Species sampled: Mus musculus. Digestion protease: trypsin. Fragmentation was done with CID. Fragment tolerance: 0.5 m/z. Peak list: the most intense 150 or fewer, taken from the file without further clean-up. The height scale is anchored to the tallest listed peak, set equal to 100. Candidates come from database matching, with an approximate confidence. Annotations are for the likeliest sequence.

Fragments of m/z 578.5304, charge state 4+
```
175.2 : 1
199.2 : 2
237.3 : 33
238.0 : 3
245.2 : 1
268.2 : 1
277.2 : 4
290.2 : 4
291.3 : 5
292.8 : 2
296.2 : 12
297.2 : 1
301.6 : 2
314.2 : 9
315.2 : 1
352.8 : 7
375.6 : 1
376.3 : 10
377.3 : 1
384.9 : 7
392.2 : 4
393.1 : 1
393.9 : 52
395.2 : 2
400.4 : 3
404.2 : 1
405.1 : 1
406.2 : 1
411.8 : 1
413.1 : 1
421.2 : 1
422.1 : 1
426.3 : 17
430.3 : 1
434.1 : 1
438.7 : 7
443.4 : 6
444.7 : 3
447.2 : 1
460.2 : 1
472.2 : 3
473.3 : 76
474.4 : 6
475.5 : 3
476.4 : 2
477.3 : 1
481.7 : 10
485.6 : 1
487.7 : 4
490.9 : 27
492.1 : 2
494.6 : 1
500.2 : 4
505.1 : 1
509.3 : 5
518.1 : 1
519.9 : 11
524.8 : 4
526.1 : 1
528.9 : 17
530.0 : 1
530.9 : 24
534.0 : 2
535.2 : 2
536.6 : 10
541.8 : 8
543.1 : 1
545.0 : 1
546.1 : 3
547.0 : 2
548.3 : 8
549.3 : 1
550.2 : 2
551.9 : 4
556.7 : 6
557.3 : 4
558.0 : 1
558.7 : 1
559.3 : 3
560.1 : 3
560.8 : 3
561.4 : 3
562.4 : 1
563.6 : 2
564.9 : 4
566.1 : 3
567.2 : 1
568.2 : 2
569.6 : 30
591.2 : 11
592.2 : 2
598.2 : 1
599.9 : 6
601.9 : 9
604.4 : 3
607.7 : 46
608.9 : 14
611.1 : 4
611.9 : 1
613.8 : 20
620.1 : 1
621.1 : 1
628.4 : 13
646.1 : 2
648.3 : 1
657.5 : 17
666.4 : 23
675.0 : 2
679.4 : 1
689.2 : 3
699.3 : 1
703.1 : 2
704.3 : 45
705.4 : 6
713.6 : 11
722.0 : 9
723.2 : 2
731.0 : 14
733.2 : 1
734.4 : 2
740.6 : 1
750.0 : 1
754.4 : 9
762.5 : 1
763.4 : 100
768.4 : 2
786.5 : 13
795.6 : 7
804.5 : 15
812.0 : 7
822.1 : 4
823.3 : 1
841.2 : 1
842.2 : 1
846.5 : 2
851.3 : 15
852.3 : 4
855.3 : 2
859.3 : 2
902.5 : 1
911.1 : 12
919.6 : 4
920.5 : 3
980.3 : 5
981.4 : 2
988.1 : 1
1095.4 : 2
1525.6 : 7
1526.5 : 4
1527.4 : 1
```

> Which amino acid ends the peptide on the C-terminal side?
K, that is, lysine.

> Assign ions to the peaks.
* 237.3 = y2++
* 296.2 = b3++
* 376.3 = y1
* 377.3 = y1 isotope
* 393.9 = y5++
* 426.3 = b5++
* 473.3 = y2
* 474.4 = y2 isotope
* 490.9 = b6++
* 519.9 = y8-H2O++
* 528.9 = y8++
* 548.3 = b7++
* 591.2 = b3
* 592.2 = b3 isotope
* 628.4 = b8++
* 666.4 = y10++
* 689.2 = y4
* 704.3 = b4
* 705.4 = b4 isotope
* 713.6 = b10++
* 722.0 = y11-H2O++
* 731.0 = y11++
* 754.4 = b11-H2O++
* 763.4 = b11++
* 768.4 = y5-H2O
* 786.5 = y5
* 804.5 = y12++
* 812.0 = b12++
* 851.3 = b5
* 852.3 = b5 isotope
* 855.3 = b13++
* 911.1 = b14-H2O++
* 980.3 = b6
* 1095.4 = b7
* 1525.6 = b11
* 1526.5 = b11 isotope

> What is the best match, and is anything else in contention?
* [+229.1629]-DDMIFEDC[+57.0215]GNVPSEPK[+229.1629] - high